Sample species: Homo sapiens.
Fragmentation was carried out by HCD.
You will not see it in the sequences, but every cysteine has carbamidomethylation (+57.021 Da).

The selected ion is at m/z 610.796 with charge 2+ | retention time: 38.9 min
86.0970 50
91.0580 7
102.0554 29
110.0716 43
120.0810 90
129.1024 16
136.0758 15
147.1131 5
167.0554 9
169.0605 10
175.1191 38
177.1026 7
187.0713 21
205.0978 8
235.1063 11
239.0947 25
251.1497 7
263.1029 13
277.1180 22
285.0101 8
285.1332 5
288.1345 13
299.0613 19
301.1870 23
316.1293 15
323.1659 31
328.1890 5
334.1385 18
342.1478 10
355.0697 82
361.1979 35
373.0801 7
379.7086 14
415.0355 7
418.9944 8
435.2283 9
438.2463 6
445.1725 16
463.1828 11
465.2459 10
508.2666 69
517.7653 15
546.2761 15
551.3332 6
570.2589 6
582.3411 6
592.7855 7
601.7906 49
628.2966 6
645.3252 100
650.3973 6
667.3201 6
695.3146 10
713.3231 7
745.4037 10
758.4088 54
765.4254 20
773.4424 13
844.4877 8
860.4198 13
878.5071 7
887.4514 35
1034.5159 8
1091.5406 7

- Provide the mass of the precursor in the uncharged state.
  The m/z less the proton mass (1.00728), all multiplied by 2, is 1219.577 Da.

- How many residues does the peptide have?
  A total of 9 residues.

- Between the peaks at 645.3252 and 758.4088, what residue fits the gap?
  The match is leucine or isoleucine (L/I): gap 113.0836, residue mass 113.0841.

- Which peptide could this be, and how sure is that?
  1) EGFELHFWR [very high]

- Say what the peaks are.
  86.10 is imm L/I; 102.06 is a1; 110.07 is imm H; 120.08 is imm F; 169.06 is b2-H2O; 175.12 is y1; 177.10 is internal-GF-CO; 187.07 is b2; 205.10 is internal-GF; 251.15 is internal-LH; 277.12 is internal-FE; 285.13 is internal-HF; 316.13 is b3-H2O; 323.17 is y4++; 334.14 is b3; 361.20 is y2; 379.71 is y5++; 435.23 is y6-H2O++; 445.17 is b4-H2O; 463.18 is b4; 508.27 is y3; 517.77 is y7++; 546.28 is y8++; 601.79 is p-H2O++; 628.30 is y4-NH3; 645.33 is y4; 695.31 is b6-H2O; 713.32 is b6; 758.41 is y5; 887.45 is y6; 1034.52 is y7; 1091.54 is y8